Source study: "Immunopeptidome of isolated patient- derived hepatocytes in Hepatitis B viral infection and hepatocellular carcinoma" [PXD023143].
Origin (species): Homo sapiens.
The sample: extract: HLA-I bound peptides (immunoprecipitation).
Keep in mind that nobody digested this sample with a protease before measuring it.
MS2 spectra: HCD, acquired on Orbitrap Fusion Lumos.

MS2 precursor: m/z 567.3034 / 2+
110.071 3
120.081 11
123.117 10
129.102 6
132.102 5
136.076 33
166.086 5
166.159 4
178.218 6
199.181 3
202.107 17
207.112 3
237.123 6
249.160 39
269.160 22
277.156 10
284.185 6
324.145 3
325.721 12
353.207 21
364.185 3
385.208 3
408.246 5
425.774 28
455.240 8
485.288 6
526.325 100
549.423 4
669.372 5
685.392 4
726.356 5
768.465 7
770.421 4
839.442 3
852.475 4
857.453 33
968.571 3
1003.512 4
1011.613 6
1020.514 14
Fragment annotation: 132.102: y1 +L, 269.160: y2 +H, 455.240: y3 +W, 669.372: y5 +TL, 770.421: y6 +T, 857.453: y7 +S, 1020.514: y8 +Y, 277.156: b2 +IY, 364.185: b3 +S, 839.442: y7-H2O, 249.160: a2, 110.071: imm. H, 136.076: imm. Y
Best hit: IYSTTLWHL (99%)
Calculated monoisotopic mass: 1132.5917 Da; Precursor error: +0.5 ppm; Matched intensity: 39%; Source protein: Cell division cycle protein 27 homolog (CDC27, P30260); Taxon: Homo sapiens; Precursor neutral mass: 1132.592 Da; Residues whose order the peaks leave open: T5-L6